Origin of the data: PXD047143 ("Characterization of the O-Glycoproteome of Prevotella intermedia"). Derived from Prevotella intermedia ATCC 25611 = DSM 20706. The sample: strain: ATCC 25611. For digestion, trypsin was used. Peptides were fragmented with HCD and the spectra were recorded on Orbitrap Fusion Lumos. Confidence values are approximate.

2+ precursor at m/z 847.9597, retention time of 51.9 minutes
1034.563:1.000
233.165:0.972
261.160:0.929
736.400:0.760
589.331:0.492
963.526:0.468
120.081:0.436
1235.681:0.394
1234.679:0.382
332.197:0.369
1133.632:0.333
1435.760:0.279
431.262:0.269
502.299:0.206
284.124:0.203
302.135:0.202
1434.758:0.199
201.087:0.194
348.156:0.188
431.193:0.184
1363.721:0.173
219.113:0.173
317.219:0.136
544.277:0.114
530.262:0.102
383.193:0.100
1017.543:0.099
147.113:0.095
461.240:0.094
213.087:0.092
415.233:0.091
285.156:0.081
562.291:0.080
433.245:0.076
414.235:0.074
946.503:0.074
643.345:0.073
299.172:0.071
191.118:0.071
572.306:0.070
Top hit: LFAETVANIFSANGIK
Conf.: almost certain, 99%
Calculated mass: 1693.9039 Da
Bonds covered: 12 of 15
Neutral mass: 1693.905 Da
Stretches of unproven order: L1-F2, N8-I9, G14-I15
Peak assignments: y1 (147.11) | y3 (317.22) | y4 (431.26) | y5 (502.30) | y6 (589.33) | y7 (736.40) | y9 (963.53) | y10 (1034.56) | y11 (1133.63) | y12 (1234.68) | y13 (1363.72) | y14 (1434.76) | b2 (261.16) | b3 (332.20) | b4 (461.24) | b5 (562.29) | y4-NH3 (414.24) | y6-NH3 (572.31) | y9-NH3 (946.50) | y10-NH3 (1017.54) | b5-H2O (544.28) | b6-H2O (643.35) | a2 (233.17) | a4 (433.25) | internal FA-CO (191.12) | internal AE (201.09) | internal FA (219.11) | internal AET-H2O (284.12) | internal VAN (285.16) | internal ANI (299.17) | internal AET (302.14) | internal FAE (348.16) | imm(F) (120.08) | y12 13C (1235.68) | y14 13C (1435.76)